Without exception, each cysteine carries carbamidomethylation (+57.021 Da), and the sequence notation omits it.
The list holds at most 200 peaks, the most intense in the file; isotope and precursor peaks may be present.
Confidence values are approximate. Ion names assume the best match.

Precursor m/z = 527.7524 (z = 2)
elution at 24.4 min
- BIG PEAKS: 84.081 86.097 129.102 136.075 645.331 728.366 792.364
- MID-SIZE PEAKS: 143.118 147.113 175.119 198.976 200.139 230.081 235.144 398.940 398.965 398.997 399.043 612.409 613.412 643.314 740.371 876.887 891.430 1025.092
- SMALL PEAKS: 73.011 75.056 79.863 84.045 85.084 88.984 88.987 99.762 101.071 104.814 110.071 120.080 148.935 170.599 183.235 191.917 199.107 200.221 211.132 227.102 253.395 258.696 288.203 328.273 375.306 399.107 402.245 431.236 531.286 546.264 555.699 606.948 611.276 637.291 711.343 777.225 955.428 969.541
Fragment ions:
ion	m/z
imm. E-H2O	84.045
imm. L/I	86.097
imm. Y	136.075
y1	175.119
a2	235.144
y2	288.203
y3	402.245
y4	531.286
y5	645.331
y6-CH4SO	728.366
y6	792.364
y7-CH4SO	891.430
y7	955.428
Best match: VYM(ox)NENIR (confident)
Modified residues: oxidation on M3; Molecular formula: C44H71N13O15S; Calculated monoisotopic mass: 1053.4913 Da; Protein match: C2 domain-containing protein (A0A5K4F3F5); Stretches of unproven order: none

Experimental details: Source organism: Schistosoma mansoni. Recorded for this sample: material: esophageal fragment of adult worm; time: adult, 45 days after mouse infection. Cleavage enzyme: trypsin. Recorded on Q Exactive HF.